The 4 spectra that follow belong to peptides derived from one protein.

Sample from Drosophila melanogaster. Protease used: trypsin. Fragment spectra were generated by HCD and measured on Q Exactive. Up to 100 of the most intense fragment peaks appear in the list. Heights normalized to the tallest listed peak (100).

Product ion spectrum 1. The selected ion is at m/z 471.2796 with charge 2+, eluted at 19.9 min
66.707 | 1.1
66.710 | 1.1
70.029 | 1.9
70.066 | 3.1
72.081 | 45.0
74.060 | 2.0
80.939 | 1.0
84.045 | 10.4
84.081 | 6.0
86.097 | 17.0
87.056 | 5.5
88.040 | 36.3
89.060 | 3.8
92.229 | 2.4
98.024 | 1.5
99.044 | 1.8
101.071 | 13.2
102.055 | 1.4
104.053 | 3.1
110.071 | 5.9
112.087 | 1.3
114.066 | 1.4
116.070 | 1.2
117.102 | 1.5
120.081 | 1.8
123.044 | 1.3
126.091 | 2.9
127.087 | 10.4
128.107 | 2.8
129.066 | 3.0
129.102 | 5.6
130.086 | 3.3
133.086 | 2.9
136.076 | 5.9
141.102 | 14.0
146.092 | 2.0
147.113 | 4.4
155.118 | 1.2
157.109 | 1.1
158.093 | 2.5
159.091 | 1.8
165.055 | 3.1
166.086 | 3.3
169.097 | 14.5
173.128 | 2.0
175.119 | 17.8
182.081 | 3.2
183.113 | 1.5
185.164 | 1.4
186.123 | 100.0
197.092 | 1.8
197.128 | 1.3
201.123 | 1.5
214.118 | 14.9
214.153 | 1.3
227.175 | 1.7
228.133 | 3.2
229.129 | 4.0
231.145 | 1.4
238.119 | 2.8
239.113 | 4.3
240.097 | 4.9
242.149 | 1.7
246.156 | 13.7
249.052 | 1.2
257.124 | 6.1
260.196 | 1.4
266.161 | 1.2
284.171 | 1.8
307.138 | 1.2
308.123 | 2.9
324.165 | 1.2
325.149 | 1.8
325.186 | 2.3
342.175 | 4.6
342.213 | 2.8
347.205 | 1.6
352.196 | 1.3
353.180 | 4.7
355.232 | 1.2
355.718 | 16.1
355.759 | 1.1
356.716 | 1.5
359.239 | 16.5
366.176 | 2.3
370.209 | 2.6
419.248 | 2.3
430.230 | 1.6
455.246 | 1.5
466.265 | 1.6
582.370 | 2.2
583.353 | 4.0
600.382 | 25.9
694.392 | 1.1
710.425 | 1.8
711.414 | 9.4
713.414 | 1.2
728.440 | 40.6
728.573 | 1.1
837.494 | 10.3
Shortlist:
1. NVQQILAR (near certain, 98%)
Ion assignments: 186.123 a2, 72.081 imm. V, 728.440 y6, 600.382 y5, 175.119 y1, 86.097 imm. L/I, 359.239 y3, 214.118 b2, 246.156 y2, 101.071 imm. Q, 84.045 imm. Q-NH3, 711.414 y6-NH3, 257.124 internal QQ, 87.056 a1, 342.175 b3, 583.353 y5-NH3, 229.129 y2-NH3, 228.133 internal VQ, 342.213 y3-NH3, 370.209 internal QQI, 158.093 y1-NH3, 325.149 b3-NH3, 197.092 b2-NH3, 227.175 internal IL, 242.149 internal QI, 112.087 imm. R-NH3, 214.153 internal QI-CO, 355.232 internal QIL, 324.165 b3-H2O, 157.109 y1-H2O

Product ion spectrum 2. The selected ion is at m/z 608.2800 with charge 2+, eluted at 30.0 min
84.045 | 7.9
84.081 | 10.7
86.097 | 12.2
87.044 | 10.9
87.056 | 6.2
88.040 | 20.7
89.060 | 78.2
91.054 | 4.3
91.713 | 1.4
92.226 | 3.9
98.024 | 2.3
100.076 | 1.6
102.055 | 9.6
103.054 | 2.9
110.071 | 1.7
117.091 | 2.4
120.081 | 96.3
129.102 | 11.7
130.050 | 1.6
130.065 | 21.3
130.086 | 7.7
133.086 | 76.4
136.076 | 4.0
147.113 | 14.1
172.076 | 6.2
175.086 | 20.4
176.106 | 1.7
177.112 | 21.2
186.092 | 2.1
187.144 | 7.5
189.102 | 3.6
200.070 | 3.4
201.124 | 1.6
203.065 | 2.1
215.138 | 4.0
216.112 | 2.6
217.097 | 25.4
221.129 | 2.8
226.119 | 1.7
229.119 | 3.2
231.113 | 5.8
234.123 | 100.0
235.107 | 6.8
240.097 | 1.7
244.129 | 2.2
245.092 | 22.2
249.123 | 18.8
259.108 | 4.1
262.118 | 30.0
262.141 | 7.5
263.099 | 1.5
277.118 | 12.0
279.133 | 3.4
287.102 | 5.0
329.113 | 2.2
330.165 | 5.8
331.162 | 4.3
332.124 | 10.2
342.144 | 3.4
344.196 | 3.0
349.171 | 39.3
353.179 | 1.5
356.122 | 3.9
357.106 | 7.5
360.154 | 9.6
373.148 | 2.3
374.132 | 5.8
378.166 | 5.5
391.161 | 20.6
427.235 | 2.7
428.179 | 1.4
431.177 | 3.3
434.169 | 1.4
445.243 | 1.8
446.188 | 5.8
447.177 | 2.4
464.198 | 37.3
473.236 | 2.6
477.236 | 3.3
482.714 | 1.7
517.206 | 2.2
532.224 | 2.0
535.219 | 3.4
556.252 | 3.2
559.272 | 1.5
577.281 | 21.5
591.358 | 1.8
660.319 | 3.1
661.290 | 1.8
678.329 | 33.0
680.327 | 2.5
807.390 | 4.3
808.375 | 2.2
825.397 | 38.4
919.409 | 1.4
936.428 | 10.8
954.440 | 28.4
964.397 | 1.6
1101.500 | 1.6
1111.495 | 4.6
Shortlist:
1. NFEFTIDSDK (near certain, 99%)
Ion assignments: 234.123 a2, 120.081 imm. F, 349.171 y3, 825.397 y7, 464.198 y4, 678.329 y6, 262.118 b2, 954.440 y8, 245.092 b2-NH3, 577.281 y5, 88.040 imm. D, 391.161 b3, 249.123 internal FT, 147.113 y1, 86.097 imm. L/I, 277.118 internal FE, 129.102 y1-H2O, 84.081 imm. K-NH3, 360.154 internal EFT-H2O, 102.055 imm. E, 84.045 imm. E-H2O, 130.086 y1-NH3, 262.141 y2, 187.144 internal TI-CO, 87.056 a1, 231.113 internal FT-H2O, 330.165 internal TID, 374.132 b3-NH3, 446.188 y4-H2O, 378.166 internal EFT, 807.390 y7-H2O, 331.162 y3-H2O, 259.108 internal FE-H2O, 215.138 internal TI, 477.236 internal FTID, 431.177 internal IDSD, 229.119 internal ID, 660.319 y6-H2O, 221.129 internal FT-CO, 373.148 b3-H2O, 244.129 y2-H2O, 808.375 y7-NH3, 203.065 internal DS, 201.124 internal ID-CO, 1101.500 y9, 559.272 y5-H2O

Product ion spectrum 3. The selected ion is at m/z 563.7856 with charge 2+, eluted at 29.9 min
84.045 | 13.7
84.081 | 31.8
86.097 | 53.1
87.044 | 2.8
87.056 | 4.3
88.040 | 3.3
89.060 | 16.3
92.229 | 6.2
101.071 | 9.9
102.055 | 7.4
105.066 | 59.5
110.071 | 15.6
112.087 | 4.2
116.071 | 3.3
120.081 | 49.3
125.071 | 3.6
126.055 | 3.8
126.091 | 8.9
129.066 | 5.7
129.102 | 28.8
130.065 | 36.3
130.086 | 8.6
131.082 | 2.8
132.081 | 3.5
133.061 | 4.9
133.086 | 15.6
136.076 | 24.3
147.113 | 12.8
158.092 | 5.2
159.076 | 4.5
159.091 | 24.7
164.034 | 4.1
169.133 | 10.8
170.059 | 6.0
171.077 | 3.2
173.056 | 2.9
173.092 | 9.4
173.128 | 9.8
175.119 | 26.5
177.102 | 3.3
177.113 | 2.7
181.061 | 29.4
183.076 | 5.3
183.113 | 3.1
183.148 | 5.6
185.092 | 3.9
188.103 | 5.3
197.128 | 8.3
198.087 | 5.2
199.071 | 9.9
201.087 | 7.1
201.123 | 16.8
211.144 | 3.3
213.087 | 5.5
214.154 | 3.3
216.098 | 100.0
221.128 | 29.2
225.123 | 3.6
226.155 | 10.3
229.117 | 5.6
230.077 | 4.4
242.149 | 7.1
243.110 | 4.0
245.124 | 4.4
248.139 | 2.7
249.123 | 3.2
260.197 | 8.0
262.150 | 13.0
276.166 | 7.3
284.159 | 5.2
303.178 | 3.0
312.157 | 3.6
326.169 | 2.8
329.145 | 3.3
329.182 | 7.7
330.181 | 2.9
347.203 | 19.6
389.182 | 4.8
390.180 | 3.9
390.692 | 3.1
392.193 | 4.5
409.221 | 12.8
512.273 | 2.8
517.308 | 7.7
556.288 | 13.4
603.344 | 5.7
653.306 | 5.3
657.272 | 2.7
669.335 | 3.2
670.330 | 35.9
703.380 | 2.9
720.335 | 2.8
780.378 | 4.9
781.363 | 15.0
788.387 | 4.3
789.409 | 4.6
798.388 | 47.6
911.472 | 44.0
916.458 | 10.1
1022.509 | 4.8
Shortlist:
1. SQIQNFFSR (near certain, 99%)
Ion assignments: 216.098 b2, 86.097 imm. L/I, 120.081 imm. F, 798.388 y6, 911.472 y7, 670.330 y5, 175.119 y1, 781.363 y6-NH3, 84.045 imm. Q-NH3, 556.288 y4, 262.150 y2, 409.221 y3, 101.071 imm. Q, 199.071 b2-NH3, 329.182 b3, 242.149 internal QI, 653.306 y5-NH3, 188.103 a2, 158.092 y1-NH3, 198.087 b2-H2O, 780.378 y6-H2O, 1022.509 y8-NH3, 392.193 y3-NH3, 245.124 y2-NH3, 87.056 imm. N, 112.087 imm. R-NH3, 243.110 internal QN, 390.180 internal QNF, 312.157 b3-NH3, 214.154 internal QI-CO, 390.692 y6-H2O^2

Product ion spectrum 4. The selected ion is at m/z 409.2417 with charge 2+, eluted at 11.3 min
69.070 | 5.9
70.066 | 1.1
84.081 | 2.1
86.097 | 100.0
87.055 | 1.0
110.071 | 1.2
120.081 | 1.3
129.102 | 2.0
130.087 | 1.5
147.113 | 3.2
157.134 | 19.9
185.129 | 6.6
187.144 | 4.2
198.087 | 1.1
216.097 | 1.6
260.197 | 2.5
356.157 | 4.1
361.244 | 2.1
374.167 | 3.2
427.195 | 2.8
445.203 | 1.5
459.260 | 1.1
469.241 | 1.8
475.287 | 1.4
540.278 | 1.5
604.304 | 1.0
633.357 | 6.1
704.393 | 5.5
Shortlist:
1. IAGTNTIK (near certain, 99%)
Ion assignments: 86.097 imm. L/I, 157.134 a2, 185.129 b2, 633.357 y6, 704.393 y7, 147.113 y1, 374.167 internal GTNT, 260.197 y2, 84.081 imm. K-NH3, 361.244 y3, 129.102 y1-H2O, 216.097 internal TN, 540.278 b6-H2O, 130.087 y1-NH3, 475.287 y4, 198.087 internal TN-H2O, 87.055 imm. N

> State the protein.
Larval serum protein 1 gamma chain (Lsp1gamma, P11997).

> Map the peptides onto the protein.
NVQQILAR (324-331), SQIQNFFSR (388-396), NFEFTIDSDK (565-574), IAGTNTIK (615-622).

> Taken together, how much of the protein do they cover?
Coverage = 35/772 residues = 5%.